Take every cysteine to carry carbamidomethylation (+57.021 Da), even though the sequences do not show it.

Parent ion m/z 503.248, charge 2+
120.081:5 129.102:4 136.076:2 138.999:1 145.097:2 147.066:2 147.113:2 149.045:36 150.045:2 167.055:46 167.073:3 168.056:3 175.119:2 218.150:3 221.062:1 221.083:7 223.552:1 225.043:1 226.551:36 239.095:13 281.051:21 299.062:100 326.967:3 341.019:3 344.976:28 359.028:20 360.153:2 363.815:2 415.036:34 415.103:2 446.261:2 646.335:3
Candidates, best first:
  [Gln->pyro-Glu]-QFTAEEVAK, probability 0.90
Modifications: cyclisation to pyroglutamate on the N-terminus; Formula: C45H68N10O16; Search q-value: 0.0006; Source protein: fumarate reductase (NADH) (FOMPIDRAFT_1025451, S8FCR1); Position in protein: 506-514; Neutral mass: 1004.481 Da
Ions assigned:
  120.08 imm F
  129.10 y1-H2O
  218.15 y2
  646.34 y6
  446.26 y4
  360.15 b3
  147.11 y1

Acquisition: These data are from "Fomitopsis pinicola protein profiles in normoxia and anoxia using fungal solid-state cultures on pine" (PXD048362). The biological source of the sample is Fomitopsis pinicola. Enzyme: trypsin. What were the spectra measured on? Orbitrap Exploris 480.